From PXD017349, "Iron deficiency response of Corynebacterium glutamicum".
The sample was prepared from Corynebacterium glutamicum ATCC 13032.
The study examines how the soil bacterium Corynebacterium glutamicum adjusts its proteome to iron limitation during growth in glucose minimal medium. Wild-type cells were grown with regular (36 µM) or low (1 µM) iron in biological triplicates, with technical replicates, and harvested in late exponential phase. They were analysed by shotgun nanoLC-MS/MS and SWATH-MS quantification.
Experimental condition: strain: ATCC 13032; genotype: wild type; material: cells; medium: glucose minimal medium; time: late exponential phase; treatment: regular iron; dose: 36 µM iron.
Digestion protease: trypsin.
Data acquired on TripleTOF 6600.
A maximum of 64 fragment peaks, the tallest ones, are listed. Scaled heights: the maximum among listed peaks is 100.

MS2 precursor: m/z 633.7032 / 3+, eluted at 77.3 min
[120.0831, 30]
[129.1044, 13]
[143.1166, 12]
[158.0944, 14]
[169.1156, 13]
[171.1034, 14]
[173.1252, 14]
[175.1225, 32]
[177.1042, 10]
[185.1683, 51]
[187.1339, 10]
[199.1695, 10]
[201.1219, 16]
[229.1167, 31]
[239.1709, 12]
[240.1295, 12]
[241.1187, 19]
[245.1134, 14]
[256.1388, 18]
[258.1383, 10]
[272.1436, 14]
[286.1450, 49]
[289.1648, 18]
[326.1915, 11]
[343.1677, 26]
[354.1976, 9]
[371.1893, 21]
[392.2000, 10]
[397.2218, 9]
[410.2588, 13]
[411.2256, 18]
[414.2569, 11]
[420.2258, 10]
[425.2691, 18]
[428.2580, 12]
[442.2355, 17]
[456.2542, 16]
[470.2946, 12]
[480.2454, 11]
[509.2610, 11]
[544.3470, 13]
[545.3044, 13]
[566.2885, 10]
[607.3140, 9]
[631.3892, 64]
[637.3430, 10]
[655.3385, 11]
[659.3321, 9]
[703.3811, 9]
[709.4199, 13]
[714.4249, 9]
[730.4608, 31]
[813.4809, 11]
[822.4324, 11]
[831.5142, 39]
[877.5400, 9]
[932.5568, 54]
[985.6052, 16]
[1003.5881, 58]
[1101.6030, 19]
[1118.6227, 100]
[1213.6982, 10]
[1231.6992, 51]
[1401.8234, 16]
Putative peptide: VIDGLGLIDATTVSLQKR, very high
Mods: none | Monoisotopic mass: 1898.0837 Da | Intensity explained: 42% | Cleavages seen: 9 of 17 | From protein: Lipid II isoglutaminyl synthase (glutamine-hydrolyzing) subunit GatD (gatD, Q8NTQ7) | Neutral mass: 1898.088 Da
Peak labels:
* 158.09 = y1-NH3
* 185.17 = a2
* 544.35 = y4
* 631.39 = y5
* 730.46 = y6
* 813.48 = y7-H2O
* 831.51 = y7
* 932.56 = y8
* 1003.59 = y9
* 1101.60 = y10-NH3
* 1118.62 = y10
* 1213.70 = y11-H2O
* 1231.70 = y11
* 1401.82 = y13